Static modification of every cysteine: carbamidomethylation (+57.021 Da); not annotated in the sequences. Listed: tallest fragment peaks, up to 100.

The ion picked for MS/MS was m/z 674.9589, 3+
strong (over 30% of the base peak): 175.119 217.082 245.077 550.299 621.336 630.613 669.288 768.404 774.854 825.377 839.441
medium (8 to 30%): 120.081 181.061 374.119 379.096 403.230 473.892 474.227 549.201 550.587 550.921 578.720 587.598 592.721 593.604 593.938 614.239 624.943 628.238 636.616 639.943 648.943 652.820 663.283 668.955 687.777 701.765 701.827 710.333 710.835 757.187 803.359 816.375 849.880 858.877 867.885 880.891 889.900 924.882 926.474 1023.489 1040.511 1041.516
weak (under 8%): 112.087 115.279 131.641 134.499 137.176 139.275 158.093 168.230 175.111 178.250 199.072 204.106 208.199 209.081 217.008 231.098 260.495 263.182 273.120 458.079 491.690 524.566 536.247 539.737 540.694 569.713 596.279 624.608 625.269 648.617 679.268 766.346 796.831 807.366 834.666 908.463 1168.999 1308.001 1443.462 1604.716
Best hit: DEETEDILNSAFAFLDR plus a calcium ion in place of two protons (+37.947 Da), site not determined
Chance of being right: 90%
Observed mass: 2021.855 Da
Interpreted peaks: 175.119 = y1, 669.288 = precursor-NH3+++, 217.082 = a2, 245.077 = b2, 621.336 = y5, 768.404 = y6, 550.299 = y4, 825.377 = y14++, 839.441 = y7, 774.854 = y13++, 636.616 = y16+++, 668.955 = precursor-H2O+++, 550.921 = y14+++ 13C, 889.900 = y15++, 550.587 = y14+++, 710.835 = y12++ 13C, 926.474 = y8, 593.938 = y15+++ 13C, 710.333 = y12++, 120.081 = F immonium, 816.375 = y14-H2O++, 374.119 = b3, 403.230 = y3, 880.891 = y15-H2O++, 593.604 = y15+++, 1041.516 = y9 13C, 757.187 = b6, 701.827 = y12-NH3++, 1023.489 = y9-NH3, 1040.511 = y9, 766.346 = y13-NH3++, 273.120 = y2-NH3, 908.463 = y8-H2O, 231.098 = int(ET), 158.093 = y1-NH3, 112.087 = R-NH3 immonium

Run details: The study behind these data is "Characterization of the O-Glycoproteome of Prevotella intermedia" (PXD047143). The biological material was derived from Prevotella intermedia ATCC 25611 = DSM 20706. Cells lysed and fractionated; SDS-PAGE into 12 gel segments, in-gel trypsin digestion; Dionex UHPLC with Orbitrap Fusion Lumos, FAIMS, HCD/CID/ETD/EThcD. Recorded for this sample: strain: ATCC 25611. The digesting enzyme was trypsin. Acquisition was done on Orbitrap Fusion Lumos.